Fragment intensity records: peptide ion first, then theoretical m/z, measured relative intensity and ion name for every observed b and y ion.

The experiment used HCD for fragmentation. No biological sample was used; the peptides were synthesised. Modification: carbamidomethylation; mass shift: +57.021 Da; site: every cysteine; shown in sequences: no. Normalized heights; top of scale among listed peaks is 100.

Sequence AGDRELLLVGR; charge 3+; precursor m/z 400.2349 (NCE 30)
129.066 [2] <b2>
166.108 [1] <y3++>
175.119 [23] <y1>
222.650 [3] <y4++>
232.140 [37] <y2>
244.093 [1] <b3>
265.122 [1] <b5++>
321.664 [3] <b6++>
331.209 [99] <y3>
400.194 [7] <b4>
444.293 [100] <y4>
478.306 [6] <y8++>
529.237 [24] <b5>
535.819 [8] <y9++>
557.377 [21] <y5>
564.330 [28] <y10++>
642.321 [68] <b6>
670.461 [1] <y6>
755.405 [53] <b7>
868.489 [8] <b8>

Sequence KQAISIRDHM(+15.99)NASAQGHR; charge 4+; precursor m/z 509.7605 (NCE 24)
175.119 [12] <y1>
249.133 [4] <y4++>
284.651 [10] <y5++>
328.167 [13] <y6++>
369.199 [31] <y3>
437.559 [44] <b11+++>
461.238 [100] <b12+++>
490.249 [47] <b13+++>
497.258 [38] <y4>
503.576 [28] <y13+++>
513.928 [26] <b14+++>
525.296 [17] <b9++>
556.614 [9] <b15+++>
568.295 [40] <y5>
570.281 [8] <y15+++>
593.960 [30] <y16+++>
598.814 [5] <b10++>
621.308 [7] <b17+++>
636.647 [69] <y17+++>
655.327 [59] <y6>
655.835 [9] <b11++>
691.354 [14] <b12++>
734.870 [9] <b13++>
770.388 [9] <b14++>

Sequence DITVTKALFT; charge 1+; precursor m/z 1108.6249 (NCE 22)
429.234 [8] <b4>
530.282 [17] <b5>
579.350 [10] <y5>
658.377 [12] <b6>
680.398 [12] <y6>
729.414 [47] <b7>
842.498 [99] <b8>
989.567 [100] <b9>
993.598 [6] <y9>

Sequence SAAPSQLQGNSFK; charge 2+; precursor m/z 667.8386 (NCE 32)
147.113 [7] <y1>
159.076 [59] <b2>
230.114 [16] <b3>
294.181 [7] <y2>
327.166 [1] <b4>
340.672 [1] <y6++>
381.213 [7] <y3>
397.214 [1] <y7++>
414.198 [1] <b5>
461.243 [2] <y8++>
495.256 [4] <y4>
504.759 [2] <y9++>
542.257 [1] <b6>
552.278 [30] <y5>
553.285 [100] <y10++>
588.804 [17] <y11++>
655.341 [1] <b7>
680.336 [26] <y6>
783.400 [1] <b8>
793.420 [28] <y7>
921.479 [14] <y8>
1008.511 [31] <y9>
1105.564 [41] <y10>
1176.601 [4] <y11>

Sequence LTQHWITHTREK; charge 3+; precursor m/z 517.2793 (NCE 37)
147.113 [34] <y1>
215.139 [12] <b2>
335.685 [25] <y5++>
386.209 [8] <y6++>
442.751 [11] <y7++>
480.257 [13] <b4>
533.304 [54] <y4>
535.791 [25] <y8++>
604.320 [60] <y9++>
666.336 [25] <b5>
670.363 [46] <y5>
718.873 [28] <y11++>
771.411 [100] <y6>
884.495 [82] <y7>
1070.574 [80] <y8>

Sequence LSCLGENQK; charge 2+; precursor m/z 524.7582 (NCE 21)
147.113 [5] <y1>
201.123 [34] <b2>
275.171 [2] <y2>
361.154 [29] <b3>
389.214 [11] <y3>
424.700 [100] <y7++>
468.216 [31] <y8++>
474.238 [19] <b4>
518.257 [10] <y4>
531.260 [3] <b5>
575.278 [87] <y5>
660.302 [5] <b6>
688.362 [44] <y6>
774.345 [1] <b7>
848.393 [51] <y7>
902.404 [3] <b8>
935.425 [30] <y8>

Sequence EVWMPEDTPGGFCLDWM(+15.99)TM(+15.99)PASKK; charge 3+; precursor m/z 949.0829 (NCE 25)
147.113 [1] <y1>
229.118 [10] <b2>
275.208 [1] <y2>
362.240 [2] <y3>
415.198 [63] <b3>
530.330 [7] <y5>
546.238 [11] <b4>
556.267 [2] <y9++>
613.781 [1] <y10++>
643.291 [1] <b5>
677.365 [1] <y6>
778.413 [1] <y7>
852.383 [1] <y14++>
925.448 [1] <y8>
929.420 [16] <y16++>
979.944 [8] <y17++>
1037.458 [5] <y18++>
1101.979 [2] <y19++>
1111.527 [4] <y9>
1142.482 [5] <b10>
1150.505 [100] <y20++>
1216.026 [11] <y21++>
1226.554 [1] <y10>
1309.065 [3] <y22++>
1339.638 [1] <y11>
1499.669 [1] <y12>
1857.833 [1] <y16>

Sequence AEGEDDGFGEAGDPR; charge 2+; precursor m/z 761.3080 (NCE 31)
175.119 [9] <y1>
201.087 [11] <b2>
258.108 [7] <b3>
272.172 [100] <y2>
444.220 [2] <y4>
515.257 [7] <y5>
644.300 [3] <y6>
701.321 [17] <y7>
848.390 [6] <y8>
905.411 [8] <y9>
1020.438 [7] <y10>
1135.465 [8] <y11>
1321.529 [9] <y13>

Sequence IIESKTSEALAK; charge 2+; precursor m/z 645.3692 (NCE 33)
147.113 [34] <y1>
218.150 [35] <y2>
227.175 [58] <b2>
331.234 [8] <y3>
356.218 [14] <b3>
402.271 [18] <y4>
424.248 [5] <y8++>
443.250 [4] <b4>
467.764 [19] <y9++>
480.256 [2] <b9++>
531.314 [6] <y5>
532.285 [31] <y10++>
588.827 [52] <y11++>
618.346 [18] <y6>
672.393 [5] <b6>
719.393 [55] <y7>
847.488 [20] <y8>
934.520 [60] <y9>
959.504 [15] <b9>
1063.563 [100] <y10>
1072.589 [4] <b10>
1143.626 [2] <b11>
1176.647 [7] <y11>

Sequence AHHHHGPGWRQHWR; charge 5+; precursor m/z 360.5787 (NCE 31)
175.119 [60] <y1>
209.103 [49] <b2>
242.114 [3] <b4++>
249.632 [6] <y3++>
339.154 [8] <b6++>
346.162 [23] <b3>
361.198 [80] <y2>
374.862 [23] <y8+++>
391.712 [15] <y5++>
393.869 [9] <y9+++>
434.543 [3] <b11+++>
439.555 [23] <y10+++>
480.229 [4] <b12+++>
484.752 [17] <y6++>
485.241 [9] <y11+++>
498.257 [13] <y3>
513.262 [100] <y7++>
561.789 [49] <y8++>
590.300 [72] <y9++>
626.316 [16] <y4>
658.829 [13] <y10++>
727.358 [4] <y11++>

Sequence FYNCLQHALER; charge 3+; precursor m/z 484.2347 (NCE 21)
175.119 [1] <y1>
304.162 [1] <y2>
311.139 [13] <b2>
313.174 [3] <y5++>
377.204 [1] <y6++>
417.246 [2] <y3>
425.182 [2] <b3>
433.746 [2] <y7++>
482.211 [1] <b7++>
488.283 [3] <y4>
513.761 [12] <y8++>
570.783 [100] <y9++>
585.213 [1] <b4>
625.342 [4] <y5>
652.314 [32] <y10++>
753.400 [2] <y6>
866.484 [1] <y7>

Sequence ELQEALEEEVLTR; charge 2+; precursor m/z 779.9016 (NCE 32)
175.119 [17] <y1>
243.134 [14] <b2>
276.167 [19] <y2>
371.193 [18] <b3>
389.251 [26] <y3>
488.319 [22] <y4>
494.769 [1] <y8++>
500.235 [10] <b4>
571.272 [10] <b5>
617.362 [29] <y5>
658.838 [2] <y11++>
684.356 [3] <b6>
746.404 [53] <y6>
813.399 [1] <b7>
875.447 [100] <y7>
942.441 [1] <b8>
988.531 [97] <y8>
1059.568 [84] <y9>
1188.611 [67] <y10>
1316.669 [18] <y11>

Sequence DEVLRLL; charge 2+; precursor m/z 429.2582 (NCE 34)
132.102 [4] <y1>
245.077 [56] <b2>
245.186 [5] <y2>
257.689 [1] <y4++>
307.169 [1] <b5++>
307.223 [1] <y5++>
344.145 [3] <b3>
401.287 [27] <y3>
514.371 [91] <y4>
613.330 [7] <b5>
613.440 [100] <y5>
726.414 [1] <b6>
742.482 [2] <y6>

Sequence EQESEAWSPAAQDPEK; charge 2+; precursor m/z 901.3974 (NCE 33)
147.113 [13] <y1>
258.108 [42] <b2>
276.155 [9] <y2>
373.208 [77] <y3>
387.151 [10] <b3>
474.183 [9] <b4>
488.235 [34] <y4>
616.294 [14] <y5>
674.263 [8] <b6>
687.331 [29] <y6>
758.368 [14] <y7>
855.421 [100] <y8>
942.453 [92] <y9>
1128.532 [40] <y10>
1199.569 [25] <y11>
1328.612 [9] <y12>
1415.644 [12] <y13>
1544.686 [8] <y14>